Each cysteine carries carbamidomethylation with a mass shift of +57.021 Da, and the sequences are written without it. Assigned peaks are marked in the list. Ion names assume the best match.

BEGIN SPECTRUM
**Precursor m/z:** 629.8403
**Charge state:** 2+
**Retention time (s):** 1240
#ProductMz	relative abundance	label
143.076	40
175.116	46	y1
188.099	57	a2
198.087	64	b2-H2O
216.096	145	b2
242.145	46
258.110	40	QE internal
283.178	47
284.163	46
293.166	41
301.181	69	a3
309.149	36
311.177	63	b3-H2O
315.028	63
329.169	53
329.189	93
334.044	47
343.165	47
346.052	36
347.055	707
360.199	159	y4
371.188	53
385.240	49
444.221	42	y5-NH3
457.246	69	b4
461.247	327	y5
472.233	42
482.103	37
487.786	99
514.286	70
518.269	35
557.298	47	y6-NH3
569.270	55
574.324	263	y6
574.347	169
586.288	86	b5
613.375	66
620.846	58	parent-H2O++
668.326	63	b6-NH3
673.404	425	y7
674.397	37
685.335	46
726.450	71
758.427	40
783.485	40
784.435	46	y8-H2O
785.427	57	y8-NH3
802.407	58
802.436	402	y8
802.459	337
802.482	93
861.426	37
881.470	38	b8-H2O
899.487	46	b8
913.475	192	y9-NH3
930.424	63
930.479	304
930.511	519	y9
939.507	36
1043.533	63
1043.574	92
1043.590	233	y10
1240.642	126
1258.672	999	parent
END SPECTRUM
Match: NTLQEVLTGGAR [99%]
Bonds covered: 8 of 11
Neutral mass: 1257.666 Da

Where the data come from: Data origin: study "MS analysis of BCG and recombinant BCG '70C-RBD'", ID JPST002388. Recorded for this sample: organism: Mycobacterium bovis BCG; medium: Sauton medium; extract: SDS-PAGE gel band, in-gel trypsin digest. Cleaved with trypsin. Mass spectrometer: TripleTOF 5600.